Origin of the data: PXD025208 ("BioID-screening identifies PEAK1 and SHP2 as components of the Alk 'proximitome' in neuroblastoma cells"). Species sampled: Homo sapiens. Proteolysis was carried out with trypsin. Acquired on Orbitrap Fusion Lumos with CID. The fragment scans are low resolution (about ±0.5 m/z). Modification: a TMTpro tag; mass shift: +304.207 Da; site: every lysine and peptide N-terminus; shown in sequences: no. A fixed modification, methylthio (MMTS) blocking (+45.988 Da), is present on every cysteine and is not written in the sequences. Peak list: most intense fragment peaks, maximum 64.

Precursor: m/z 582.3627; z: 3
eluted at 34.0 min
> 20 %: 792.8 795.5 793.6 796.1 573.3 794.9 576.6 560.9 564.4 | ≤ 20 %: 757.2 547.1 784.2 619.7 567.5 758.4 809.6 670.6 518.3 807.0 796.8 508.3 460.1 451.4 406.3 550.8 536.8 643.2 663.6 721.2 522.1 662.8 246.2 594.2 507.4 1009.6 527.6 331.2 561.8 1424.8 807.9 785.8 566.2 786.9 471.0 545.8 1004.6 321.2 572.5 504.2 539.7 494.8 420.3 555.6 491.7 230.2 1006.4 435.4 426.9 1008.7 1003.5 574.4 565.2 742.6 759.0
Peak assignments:
* 451.4 = y1+ +K
* 508.3 = y2+ +G
* 471.0 = y3++ +K
* 670.6 = y7++
* 406.3 = b1+ +T
* 507.4 = b2+ +T
* 594.2 = b3+ +S
* 619.7 = b6++ +PNK
* 567.5 = y5-H2O++
Candidates, best first: {"TTSPNKGK": "90%"}
Modified residues: only the fixed ones
Elemental formula: C58[13C]21H136N14[15N]6O22
Theoretical neutral mass: 1744.0665 Da
Error: -0.1 ppm
Backbone bonds with an ion: 6 of 7
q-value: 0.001
From protein: Cold shock domain-containing protein E1 (CSDE1, O75534)